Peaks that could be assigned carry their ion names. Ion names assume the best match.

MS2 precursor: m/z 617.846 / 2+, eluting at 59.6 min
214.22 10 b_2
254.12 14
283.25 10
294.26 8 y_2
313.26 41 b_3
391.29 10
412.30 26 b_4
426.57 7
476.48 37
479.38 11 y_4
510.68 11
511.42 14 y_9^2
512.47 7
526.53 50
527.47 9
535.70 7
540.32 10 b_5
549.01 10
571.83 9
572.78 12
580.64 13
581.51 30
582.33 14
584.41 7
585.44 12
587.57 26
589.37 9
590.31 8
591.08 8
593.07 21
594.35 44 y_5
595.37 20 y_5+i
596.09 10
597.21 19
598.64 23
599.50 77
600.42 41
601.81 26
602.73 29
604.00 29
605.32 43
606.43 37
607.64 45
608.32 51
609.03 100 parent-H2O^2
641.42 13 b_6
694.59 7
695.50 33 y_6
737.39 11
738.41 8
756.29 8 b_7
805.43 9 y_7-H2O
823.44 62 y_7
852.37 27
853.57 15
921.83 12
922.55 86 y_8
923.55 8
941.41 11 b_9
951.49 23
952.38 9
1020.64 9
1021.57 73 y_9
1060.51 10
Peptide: NVVVQTDGQLR[Label:13C(6)]
Match probability: 99%
Calculated mass: 1233.6773 Da
Intensity explained: 39%
Cleavages seen: 7 of 10
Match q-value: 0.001
Protein's organism: Saccharomyces cerevisiae
Observed mass: 1233.677 Da

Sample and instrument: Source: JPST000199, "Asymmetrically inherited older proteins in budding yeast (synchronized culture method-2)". The sample was sourced from Saccharomyces cerevisiae. The study seeks yeast proteins whose older copies are preferentially retained by mother cells at division, which may contribute to replicative aging. Virgin G1 cells were grown through one synchronized cycle while newly synthesized proteins were labelled with stable-isotope amino acids; mother and daughter cells were then separated and their proteomes analysed in three datasets, each fractionated. Digestion protease: trypsin. Source instrument: LTQ Orbitrap. Expect fragment mass errors of up to 0.5 m/z.